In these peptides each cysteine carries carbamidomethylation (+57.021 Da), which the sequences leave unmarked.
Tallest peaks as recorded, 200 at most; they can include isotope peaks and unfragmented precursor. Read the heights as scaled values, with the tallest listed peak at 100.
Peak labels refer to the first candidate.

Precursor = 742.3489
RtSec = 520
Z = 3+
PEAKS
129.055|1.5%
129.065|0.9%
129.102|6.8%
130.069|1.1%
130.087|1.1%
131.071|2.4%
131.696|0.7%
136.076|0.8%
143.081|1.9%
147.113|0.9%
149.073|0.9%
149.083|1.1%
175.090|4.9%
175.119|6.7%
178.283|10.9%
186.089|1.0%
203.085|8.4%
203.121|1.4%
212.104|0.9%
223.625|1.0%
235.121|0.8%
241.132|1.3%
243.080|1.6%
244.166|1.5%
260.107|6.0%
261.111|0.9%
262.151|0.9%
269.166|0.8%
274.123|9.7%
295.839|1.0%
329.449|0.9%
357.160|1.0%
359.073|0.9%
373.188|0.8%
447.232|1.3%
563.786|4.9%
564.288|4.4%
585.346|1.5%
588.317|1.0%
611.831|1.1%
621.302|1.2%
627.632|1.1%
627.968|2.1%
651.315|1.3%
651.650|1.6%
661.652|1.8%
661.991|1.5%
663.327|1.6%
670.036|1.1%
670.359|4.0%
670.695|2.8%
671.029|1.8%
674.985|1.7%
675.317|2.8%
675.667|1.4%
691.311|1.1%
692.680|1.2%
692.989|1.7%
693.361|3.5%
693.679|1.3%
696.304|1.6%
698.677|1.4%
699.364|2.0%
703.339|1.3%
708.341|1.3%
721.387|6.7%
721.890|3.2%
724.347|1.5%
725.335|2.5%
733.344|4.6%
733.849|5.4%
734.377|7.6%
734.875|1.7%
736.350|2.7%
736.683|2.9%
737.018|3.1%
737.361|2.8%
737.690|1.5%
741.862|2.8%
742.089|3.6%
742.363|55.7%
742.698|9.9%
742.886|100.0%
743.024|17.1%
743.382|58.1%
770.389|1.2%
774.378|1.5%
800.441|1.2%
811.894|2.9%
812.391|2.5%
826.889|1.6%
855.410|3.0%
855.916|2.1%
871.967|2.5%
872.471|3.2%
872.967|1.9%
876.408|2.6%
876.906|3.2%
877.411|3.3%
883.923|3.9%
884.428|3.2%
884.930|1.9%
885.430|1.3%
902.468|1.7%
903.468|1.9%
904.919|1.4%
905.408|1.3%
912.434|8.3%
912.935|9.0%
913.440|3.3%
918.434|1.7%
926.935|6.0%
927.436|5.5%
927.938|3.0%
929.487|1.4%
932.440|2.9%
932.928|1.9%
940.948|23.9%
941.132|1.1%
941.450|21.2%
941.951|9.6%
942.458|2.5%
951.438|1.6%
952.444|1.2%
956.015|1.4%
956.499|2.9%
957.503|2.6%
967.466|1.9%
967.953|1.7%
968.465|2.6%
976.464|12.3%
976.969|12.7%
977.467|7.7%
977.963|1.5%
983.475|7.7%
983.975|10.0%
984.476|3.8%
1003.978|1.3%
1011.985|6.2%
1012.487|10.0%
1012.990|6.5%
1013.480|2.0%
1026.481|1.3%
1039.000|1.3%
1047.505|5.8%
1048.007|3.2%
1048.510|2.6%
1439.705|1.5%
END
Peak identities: 129.102 (y_1-H2O) | 130.087 (y_1-NH3) | 136.076 (immonium Y) | 147.113 (y_1) | 175.090 (a_2) | 186.089 (int. AGG) | 203.085 (b_2) | 244.166 (y_2) | 274.123 (b_3) | 585.346 (y_6) | 651.315 (y_22+++) | 651.650 (y_22+++ iso1) | 663.327 (y_13++) | 736.350 (parent-H2O+++) | 736.683 (parent-H2O+++ iso1) | 737.018 (parent-H2O+++ iso2) | 826.889 (y_17++) | 855.410 (y_18++) | 855.916 (y_18++ iso1) | 883.923 (y_19++) | 884.428 (y_19++ iso1) | 884.930 (y_19++ iso2) | 885.430 (y_19++ iso3) | 912.434 (y_20++) | 912.935 (y_20++ iso1) | 913.440 (y_20++ iso2) | 932.440 (y_21-NH3++) | 940.948 (y_21++) | 941.450 (y_21++ iso1) | 941.951 (y_21++ iso2) | 942.458 (y_21++ iso3) | 967.466 (y_22-H2O++) | 967.953 (y_22-NH3++) | 976.464 (y_22++) | 976.969 (y_22++ iso1) | 977.467 (y_22++ iso2) | 977.963 (y_22++ iso3) | 1011.985 (y_23++) | 1012.487 (y_23++ iso1) | 1012.990 (y_23++ iso2) | 1039.000 (y_24-NH3++) | 1047.505 (y_24++) | 1048.007 (y_24++ iso1) | 1048.510 (y_24++ iso2)
Sequence: MAAAGGGGGGGRYYGGGNEGGRAPK
Conf.: almost certain, 99%
Formula: C91H141N33O31S
Intensity explained: 32%
Backbone bonds with an ion: 12 of 24
Organism: Mus musculus
Measured neutral mass: 2224.025 Da
Stretches of unproven order: G9-R12, Y13-E19, G20-A23

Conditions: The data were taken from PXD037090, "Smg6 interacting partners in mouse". Taxonomy: Mus musculus. Adult mouse testis lysate in nondenaturing buffer; IP with anti-SMG6, anti-SMG7 or rabbit IgG on Dynabeads Protein G; washed; nanoLC (C18, 30 min gradient) Orbitrap MS with HCD data-dependent acquisition. Proteins were proteolysed with trypsin. These are HCD spectra acquired on LTQ Orbitrap Elite.